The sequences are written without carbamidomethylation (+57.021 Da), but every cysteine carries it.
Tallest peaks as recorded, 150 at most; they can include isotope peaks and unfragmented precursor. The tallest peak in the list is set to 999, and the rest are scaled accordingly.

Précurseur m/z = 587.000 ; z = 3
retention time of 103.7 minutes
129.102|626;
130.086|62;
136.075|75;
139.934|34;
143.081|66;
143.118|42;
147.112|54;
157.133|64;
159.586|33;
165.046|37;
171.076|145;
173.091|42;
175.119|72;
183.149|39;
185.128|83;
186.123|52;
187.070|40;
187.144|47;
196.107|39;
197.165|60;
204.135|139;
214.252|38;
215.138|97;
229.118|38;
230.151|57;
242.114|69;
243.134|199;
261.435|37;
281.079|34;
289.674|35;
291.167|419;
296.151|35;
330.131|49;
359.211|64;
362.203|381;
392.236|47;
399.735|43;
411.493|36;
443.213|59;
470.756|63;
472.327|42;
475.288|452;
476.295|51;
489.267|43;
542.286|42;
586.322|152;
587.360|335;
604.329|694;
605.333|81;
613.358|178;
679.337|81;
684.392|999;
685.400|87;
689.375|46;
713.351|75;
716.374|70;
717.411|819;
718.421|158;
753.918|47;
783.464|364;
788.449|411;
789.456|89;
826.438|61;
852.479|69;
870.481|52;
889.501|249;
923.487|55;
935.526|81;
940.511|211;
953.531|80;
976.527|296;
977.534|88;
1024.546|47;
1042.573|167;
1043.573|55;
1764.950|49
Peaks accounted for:
| m/z | ion |
|---|---|
| 147.112 | y1 +K |
| 204.135 | y2 +G |
| 291.167 | y3 +S |
| 362.203 | y4 +A |
| 475.288 | y5 +L |
| 604.329 | y6 +E |
| 717.411 | y7 +L |
| 359.211 | y7(2+) |
| 788.449 | y8 +A |
| 889.501 | y9 +T |
| 976.527 | y10 +S |
| 613.358 | b5 |
| 684.392 | b6 +A |
| 783.464 | b7 +V |
| 392.236 | b7(2+) |
| 870.481 | b8 +S |
| 1042.573 | b10 +TA |
| 129.102 | y1-H2O |
| 130.086 | y1-NH3 |
| 186.123 | y2-H2O |
| 173.091 | y4-NH3(2+) |
| 852.479 | b8-H2O |
| 953.531 | b9-H2O |
| 157.133 | int(AL-CO) |
| 185.128 | int(AL) |
| 215.138 | int(LE-CO) |
| 243.134 | int(LE) |
| 330.131 | int(EEA) |
| 443.213 | int(LEEA) |
| 476.295 | y5 isotope |
| 605.333 | y6 isotope |
| 685.400 | b6 isotope |
| 718.421 | y7 isotope |
| 789.456 | y8 isotope |
| 977.534 | y10 isotope |
| 1043.573 | b10 isotope |
ID: KILEEAVSTALELASGK
Match confidence: firm
PTMs: none
Formula: C77H135N19O27
Calculated monoisotopic mass: 1757.9775 Da
Bonds covered: 12 of 16
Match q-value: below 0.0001
Source protein: Metalloprotease PmbA (pmbA, P0AFK1)
Protein positions: 16-32
Species: Escherichia coli
Measured neutral mass: 1757.978 Da
Order not shown by the fragments: K1-E5

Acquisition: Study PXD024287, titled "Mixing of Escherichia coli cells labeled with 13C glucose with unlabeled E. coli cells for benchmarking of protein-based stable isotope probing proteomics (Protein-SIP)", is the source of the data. The sample analysed here came from Escherichia coli. Sample details: strain: K-12; material: cell pellet; medium: M9 minimal medium with glucose. Enzyme used for proteolysis: trypsin. Acquisition details: instrument Q Exactive Plus, fragmentation HCD.